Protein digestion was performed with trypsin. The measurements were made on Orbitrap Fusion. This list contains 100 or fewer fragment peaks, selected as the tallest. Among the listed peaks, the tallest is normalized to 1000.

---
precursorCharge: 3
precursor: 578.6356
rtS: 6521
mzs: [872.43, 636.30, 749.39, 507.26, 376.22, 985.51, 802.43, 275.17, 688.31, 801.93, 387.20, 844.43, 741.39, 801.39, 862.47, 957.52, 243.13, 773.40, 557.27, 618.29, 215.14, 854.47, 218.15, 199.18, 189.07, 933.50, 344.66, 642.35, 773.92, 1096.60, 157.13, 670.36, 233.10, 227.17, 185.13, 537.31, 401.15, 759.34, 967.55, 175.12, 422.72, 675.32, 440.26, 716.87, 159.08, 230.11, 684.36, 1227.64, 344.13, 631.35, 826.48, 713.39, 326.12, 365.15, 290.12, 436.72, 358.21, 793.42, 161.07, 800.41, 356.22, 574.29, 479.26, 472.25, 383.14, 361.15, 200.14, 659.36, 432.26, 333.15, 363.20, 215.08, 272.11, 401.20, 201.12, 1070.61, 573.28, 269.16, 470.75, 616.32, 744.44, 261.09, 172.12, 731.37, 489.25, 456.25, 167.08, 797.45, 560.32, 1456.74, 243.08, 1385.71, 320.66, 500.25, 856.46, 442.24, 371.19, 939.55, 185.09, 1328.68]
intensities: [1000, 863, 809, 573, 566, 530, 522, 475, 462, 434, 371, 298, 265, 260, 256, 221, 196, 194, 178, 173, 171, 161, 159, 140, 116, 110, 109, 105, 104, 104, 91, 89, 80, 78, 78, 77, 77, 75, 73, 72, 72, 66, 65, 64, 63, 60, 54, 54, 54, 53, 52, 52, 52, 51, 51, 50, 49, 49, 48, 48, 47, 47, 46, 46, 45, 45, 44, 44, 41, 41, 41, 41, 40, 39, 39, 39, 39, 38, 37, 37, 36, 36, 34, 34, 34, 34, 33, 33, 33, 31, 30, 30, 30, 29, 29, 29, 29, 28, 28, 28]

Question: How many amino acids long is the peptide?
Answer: Length: 16 residues.

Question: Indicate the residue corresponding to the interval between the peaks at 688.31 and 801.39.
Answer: The gap is 113.08, which matches leucine or isoleucine (L/I), residue mass 113.08.

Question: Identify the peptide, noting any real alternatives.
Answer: MGLDRDIALLEMTGAK
Certainty: 99%
Lower-ranked matches: none in contention

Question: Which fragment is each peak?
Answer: 157.13 is internal IA-CO | 159.08 is internal TG | 161.07 is a2 | 185.13 is internal IA | 189.07 is b2 | 199.18 is internal LL-CO | 200.14 is y2-H2O | 201.12 is y2-NH3 | 215.08 is internal MT-H2O | 218.15 is y2 | 227.17 is internal LL | 230.11 is internal TGA | 233.10 is internal MT | 243.08 is internal EM-H2O | 261.09 is internal EM | 272.11 is internal MTG-H2O | 275.17 is y3 | 290.12 is internal MTG | 344.66 is b6²⁺ | 356.22 is internal LLE | 358.21 is y4-H2O | 361.15 is internal MTGA | 376.22 is y4 | 401.20 is b7²⁺ | 436.72 is b8²⁺ | 442.24 is internal GLDR | 456.25 is internal RDIA | 489.25 is y5-H2O | 500.25 is internal LDRD | 507.26 is y5 | 573.28 is b5 | 618.29 is y6-H2O | 636.30 is y6 | 659.36 is y12²⁺ | 688.31 is b6 | 716.87 is y13²⁺ | 731.37 is y7-H2O | 749.39 is y7 | 801.39 is b7 | 801.93 is y15²⁺ | 802.43 is y15²⁺ isotope | 844.43 is a8 | 862.47 is y8 | 872.43 is b8 | 933.50 is y9 | 957.52 is a9 | 985.51 is b9 | 1227.64 is b11
Probably mixed in: LEQLNRLEALKQELAQVSAR, charge 4, m/z 578.08; its peaks: 175.12 is y1 | 243.13 is b2 | 371.19 is b3 | 432.26 is y4 | 631.35 is y6 | 744.44 is y7